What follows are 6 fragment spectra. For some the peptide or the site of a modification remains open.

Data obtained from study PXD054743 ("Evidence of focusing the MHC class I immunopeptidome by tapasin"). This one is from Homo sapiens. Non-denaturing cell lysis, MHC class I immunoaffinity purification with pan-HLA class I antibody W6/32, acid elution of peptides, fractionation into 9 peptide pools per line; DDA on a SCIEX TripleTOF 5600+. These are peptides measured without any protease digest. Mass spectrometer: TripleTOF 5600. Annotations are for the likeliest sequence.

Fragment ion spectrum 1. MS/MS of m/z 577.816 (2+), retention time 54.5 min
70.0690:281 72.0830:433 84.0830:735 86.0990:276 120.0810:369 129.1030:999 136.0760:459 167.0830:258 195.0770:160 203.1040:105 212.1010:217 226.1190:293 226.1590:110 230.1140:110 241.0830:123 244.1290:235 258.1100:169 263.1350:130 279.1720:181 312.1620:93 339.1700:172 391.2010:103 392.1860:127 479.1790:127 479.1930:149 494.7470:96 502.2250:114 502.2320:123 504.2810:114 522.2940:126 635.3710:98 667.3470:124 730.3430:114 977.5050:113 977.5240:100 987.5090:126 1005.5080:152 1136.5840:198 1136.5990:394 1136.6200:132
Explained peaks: y2 at 279.1720, y4 at 522.2940, y5 at 635.3710, b2 at 258.1100, y4-18 at 504.2810, b2-17 at 241.0830, b3-18 at 339.1700, b4-18 at 502.2320, b6-18 at 730.3430, b8-18 at 1005.5080, a2 at 230.1140, Imm-V at 72.0830, Imm-L/I at 86.0990, Imm-F at 120.0810, Imm-Y at 136.0760
Match: QEVYLDKFI - very high
Chemical formula: C55H83N11O16
Calculated mass: 1153.6019 Da

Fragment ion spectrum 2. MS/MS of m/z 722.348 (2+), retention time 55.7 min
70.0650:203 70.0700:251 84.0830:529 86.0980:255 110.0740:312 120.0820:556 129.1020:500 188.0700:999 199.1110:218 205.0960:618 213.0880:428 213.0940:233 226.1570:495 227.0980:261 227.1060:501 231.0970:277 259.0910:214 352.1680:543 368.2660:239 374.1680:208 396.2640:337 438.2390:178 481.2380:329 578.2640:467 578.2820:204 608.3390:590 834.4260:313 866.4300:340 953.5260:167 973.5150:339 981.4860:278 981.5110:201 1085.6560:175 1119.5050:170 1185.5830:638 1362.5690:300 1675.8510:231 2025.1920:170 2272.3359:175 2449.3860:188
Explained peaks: y1 at 205.0960, y2 at 352.1680, y4 at 578.2640, y8 at 973.5150, y10 at 1185.5830, b2 at 259.0910, b8 at 866.4300, a2 at 231.0970, int PKGI at 396.2640, int PDPKGI at 608.3390, Imm-P at 70.0650, Imm-L/I at 86.0980, Imm-F at 120.0820
Match: EEPDPKGIPEFW - high
Chemical formula: C68H94N14O21
Calculated mass: 1442.6718 Da

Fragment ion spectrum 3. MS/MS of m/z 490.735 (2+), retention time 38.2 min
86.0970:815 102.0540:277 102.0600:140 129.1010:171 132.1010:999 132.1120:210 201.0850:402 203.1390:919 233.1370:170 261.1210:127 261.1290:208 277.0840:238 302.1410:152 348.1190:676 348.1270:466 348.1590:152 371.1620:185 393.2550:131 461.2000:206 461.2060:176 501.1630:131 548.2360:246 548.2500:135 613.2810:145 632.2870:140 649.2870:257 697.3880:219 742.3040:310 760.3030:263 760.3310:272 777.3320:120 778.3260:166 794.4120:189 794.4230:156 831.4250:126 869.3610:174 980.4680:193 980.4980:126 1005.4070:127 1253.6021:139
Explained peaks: y1 at 132.1010, y2 at 203.1390, b2 at 201.0850, b3 at 348.1190, b4 at 461.2060, b5 at 548.2360, b6 at 649.2870, b7 at 778.3260, b7-18 at 760.3310, int EM[+15.9949] at 277.0840, int M[+15.9949]LS at 348.1590, Imm-L/I at 86.0970, Imm-E at 102.0540
Match: AEM[+15.9949]LSTEAL - very high
Chemical formula: C40H69N9O17S
Calculated mass: 979.4532 Da

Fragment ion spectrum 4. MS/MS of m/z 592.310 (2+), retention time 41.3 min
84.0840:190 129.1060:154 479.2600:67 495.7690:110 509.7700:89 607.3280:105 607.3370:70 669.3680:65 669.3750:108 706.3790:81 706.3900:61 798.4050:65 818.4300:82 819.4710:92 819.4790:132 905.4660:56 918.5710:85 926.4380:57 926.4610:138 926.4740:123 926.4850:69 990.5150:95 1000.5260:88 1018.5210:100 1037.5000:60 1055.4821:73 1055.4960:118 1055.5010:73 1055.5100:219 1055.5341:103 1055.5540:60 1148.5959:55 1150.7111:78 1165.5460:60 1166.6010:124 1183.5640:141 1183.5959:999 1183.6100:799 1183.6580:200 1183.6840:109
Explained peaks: y5 at 669.3750, y6 at 798.4050, y7 at 926.4740, y8 at 1055.5100, b6 at 818.4300, b8 at 1018.5210, b8^2 at 509.7700, y8-18 at 1037.5000, b8-18 at 1000.5260, precursor at 1183.6100
Match: KEQEFRSIF - very high
Chemical formula: C54H82N14O16
Calculated mass: 1182.6033 Da

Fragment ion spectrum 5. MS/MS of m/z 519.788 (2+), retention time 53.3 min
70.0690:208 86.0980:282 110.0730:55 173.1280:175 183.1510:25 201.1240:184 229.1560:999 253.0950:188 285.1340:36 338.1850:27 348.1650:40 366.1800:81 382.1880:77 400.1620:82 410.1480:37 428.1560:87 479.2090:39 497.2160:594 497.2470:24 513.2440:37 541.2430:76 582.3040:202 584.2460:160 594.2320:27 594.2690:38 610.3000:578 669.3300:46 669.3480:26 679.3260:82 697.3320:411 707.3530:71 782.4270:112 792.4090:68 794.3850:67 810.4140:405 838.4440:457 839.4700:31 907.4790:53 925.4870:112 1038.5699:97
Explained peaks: y2 at 229.1560, y7 at 838.4440, y8 at 925.4870, b2 at 201.1240, b5 at 582.3040, b6 at 697.3320, b7 at 810.4140, b8 at 907.4790, b6-18 at 679.3260, b7-18 at 792.4090, a2 at 173.1280, a7 at 782.4270, precursor at 1038.5699, int HD at 253.0950, int FH at 285.1340, int HDI at 366.1800, int PFH at 382.1880, int FHD at 400.1620, int PFHD at 497.2160, int FHDI at 513.2440, int PFHDI at 610.3000, int PFHDIP at 707.3530, Imm-L/I at 86.0980, Imm-H at 110.0730
Match: ISPFHDIPI - low; alternatively ISPFHDIPL - low

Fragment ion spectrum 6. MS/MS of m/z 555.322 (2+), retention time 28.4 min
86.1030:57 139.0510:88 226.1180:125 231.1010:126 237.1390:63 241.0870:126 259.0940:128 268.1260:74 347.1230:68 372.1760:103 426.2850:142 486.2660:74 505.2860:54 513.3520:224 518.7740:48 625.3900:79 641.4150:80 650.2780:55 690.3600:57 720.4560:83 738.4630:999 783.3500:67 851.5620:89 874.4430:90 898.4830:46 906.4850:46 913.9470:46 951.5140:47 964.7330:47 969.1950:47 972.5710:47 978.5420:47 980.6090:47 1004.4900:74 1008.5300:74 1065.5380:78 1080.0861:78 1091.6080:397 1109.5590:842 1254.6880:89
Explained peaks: y4 at 513.3520, y5 at 641.4150, y6 at 738.4630, y7 at 851.5620, y7^2 at 426.2850, y8 at 980.6090, b2 at 259.0940, b3 at 372.1760, b8 at 978.5420, b2-18 at 241.0870, a2 at 231.1010
Match: EELPQPRKI - high
Chemical formula: C49H84N14O15
Calculated mass: 1108.6241 Da